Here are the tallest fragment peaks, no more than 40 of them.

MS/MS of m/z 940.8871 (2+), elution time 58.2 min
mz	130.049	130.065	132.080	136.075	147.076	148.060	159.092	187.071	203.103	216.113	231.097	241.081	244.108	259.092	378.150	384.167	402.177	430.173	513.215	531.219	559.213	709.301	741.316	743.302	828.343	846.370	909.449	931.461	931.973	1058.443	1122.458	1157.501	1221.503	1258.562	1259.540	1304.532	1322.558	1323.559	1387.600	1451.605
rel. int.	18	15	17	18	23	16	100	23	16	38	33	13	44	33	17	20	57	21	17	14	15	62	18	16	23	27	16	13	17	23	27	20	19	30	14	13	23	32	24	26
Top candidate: GEGWETVEM(+15.99)HPAYTEE
Assignment confidence: 99%
Modifications: oxidation on M9; Molecular formula: C81H113N19O31S; Precursor error: +1.4 ppm; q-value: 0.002; Taxon: Homo sapiens; Neutral mass: 1879.760 Da; Residues whose order the peaks leave open: G1-E2, G3-W4, E8-M9, P11-Y13, T14-E15
Ions assigned: y1-H2O = 130.049; immonium Y = 136.075; y1 = 148.060; immonium W = 159.092; b2 = 187.071; internal-ET-CO = 203.103; internal-GW-CO = 216.113; internal-ET = 231.097; internal-GW = 244.108; y2-H2O = 259.092; y3 = 378.150; a4 = 402.177; b4 = 430.173; internal-VEM(+15.99)H = 513.215; a5 = 531.219; b5 = 559.213; y6 = 709.301; b7-H2O = 741.316; b13-H2O 2+ = 743.302; y7-H2O = 828.343; y7 = 846.370; y9-CH4SO = 1058.443; y9 = 1122.458; y10 = 1221.503; y11-CH4SO = 1258.562; y11-H2O = 1304.532; y11 = 1322.558; y11 M+1 = 1323.559; y12-CH4SO = 1387.600; y12 = 1451.605

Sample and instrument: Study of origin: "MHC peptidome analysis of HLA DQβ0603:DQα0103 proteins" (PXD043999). This one is from Homo sapiens. Sample conditions: material: EBV-transformed B cell line, HLA-DQ peptidome. Note that the peptides were measured with no protease digestion. Acquisition: HCD on Q Exactive.